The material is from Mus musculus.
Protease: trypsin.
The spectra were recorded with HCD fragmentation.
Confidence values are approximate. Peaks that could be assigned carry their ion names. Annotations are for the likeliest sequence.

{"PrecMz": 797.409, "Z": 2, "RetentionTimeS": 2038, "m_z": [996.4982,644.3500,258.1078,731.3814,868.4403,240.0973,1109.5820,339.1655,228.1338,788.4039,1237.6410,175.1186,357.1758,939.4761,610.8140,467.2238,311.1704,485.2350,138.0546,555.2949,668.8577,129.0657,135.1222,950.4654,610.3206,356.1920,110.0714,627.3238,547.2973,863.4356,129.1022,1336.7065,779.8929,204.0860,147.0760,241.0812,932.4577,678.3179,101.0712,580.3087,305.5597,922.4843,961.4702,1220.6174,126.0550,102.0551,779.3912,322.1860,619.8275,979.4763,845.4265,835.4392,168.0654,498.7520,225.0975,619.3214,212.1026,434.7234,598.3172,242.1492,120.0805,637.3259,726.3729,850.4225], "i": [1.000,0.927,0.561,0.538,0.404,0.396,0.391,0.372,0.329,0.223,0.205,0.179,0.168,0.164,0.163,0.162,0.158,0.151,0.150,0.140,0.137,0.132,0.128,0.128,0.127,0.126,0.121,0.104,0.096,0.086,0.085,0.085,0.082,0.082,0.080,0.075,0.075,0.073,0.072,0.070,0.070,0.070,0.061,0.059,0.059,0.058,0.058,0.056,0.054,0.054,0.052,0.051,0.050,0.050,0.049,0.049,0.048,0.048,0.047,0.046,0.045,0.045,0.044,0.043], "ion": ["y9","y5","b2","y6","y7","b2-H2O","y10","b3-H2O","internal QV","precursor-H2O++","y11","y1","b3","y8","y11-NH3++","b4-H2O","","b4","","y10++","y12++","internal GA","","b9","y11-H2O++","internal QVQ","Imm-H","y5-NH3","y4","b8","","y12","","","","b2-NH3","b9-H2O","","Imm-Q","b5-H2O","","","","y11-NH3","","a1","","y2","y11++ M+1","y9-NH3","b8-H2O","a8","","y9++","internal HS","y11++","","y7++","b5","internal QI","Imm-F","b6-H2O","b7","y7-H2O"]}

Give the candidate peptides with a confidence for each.
EQVQIGAHSPPQFR - 99%

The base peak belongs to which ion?
The signal at m/z 996.4982 corresponds to y9, namely the last 9 residues (GAHSPPQFR), charge 1+.

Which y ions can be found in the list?
y1, y2, y4, y5, y6, y7, y8, y9, y10, y11 and y12.

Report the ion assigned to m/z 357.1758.
The peak at m/z 357.1758 belongs to b3, i.e. the first 3 residues (EQV), charge 1+.

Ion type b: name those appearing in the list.
b2, b3, b4, b5, b7, b8 and b9.